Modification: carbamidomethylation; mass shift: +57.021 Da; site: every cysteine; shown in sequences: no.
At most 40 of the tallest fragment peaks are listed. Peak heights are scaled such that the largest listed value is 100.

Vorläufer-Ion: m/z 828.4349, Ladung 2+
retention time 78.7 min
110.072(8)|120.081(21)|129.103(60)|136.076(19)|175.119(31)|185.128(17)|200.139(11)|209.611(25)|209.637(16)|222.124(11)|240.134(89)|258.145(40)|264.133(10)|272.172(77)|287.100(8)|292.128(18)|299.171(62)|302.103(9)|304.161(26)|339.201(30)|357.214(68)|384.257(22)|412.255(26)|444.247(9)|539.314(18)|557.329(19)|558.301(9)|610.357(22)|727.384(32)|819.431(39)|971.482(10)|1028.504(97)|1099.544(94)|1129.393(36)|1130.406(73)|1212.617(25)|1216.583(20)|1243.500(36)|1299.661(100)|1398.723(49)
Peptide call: EKVSLAGYEEYIVR, 99%
PTMs: none
Elemental formula: C75H118N18O24
Share of listed intensity explained: 57%
Bond coverage: 7 of 13
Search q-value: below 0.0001
From protein: Ketol-acid reductoisomerase, chloroplastic (At3g58610, Q05758)
Species: Arabidopsis thaliana
Measured neutral mass: 1654.855 Da
Order taken from the database: E1-K2, Y8-V13
Fragment annotation:
- 1299.661: y11
- 1028.504: y8
- 1099.544: y9
- 240.134: b2-H2O
- 357.214: b3
- 1398.723: y12
- 258.145: b2
- 819.431: prec-H2O^2+
- 175.119: y1
- 339.201: b3-H2O
- 1212.617: y10
- 610.357: b6-H2O
- 136.076: immonium Y
- 557.329: b5
- 539.314: b5-H2O
- 292.128: AGY internal
- 185.128: LA internal
- 971.482: y7
- 444.247: b4

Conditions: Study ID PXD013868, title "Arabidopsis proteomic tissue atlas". Source organism: Arabidopsis thaliana. Sample details: strain: Columbia-0; genotype: wild type. Protease used: trypsin. The measurements used Q Exactive HF as the mass spectrometer and HCD for fragmentation.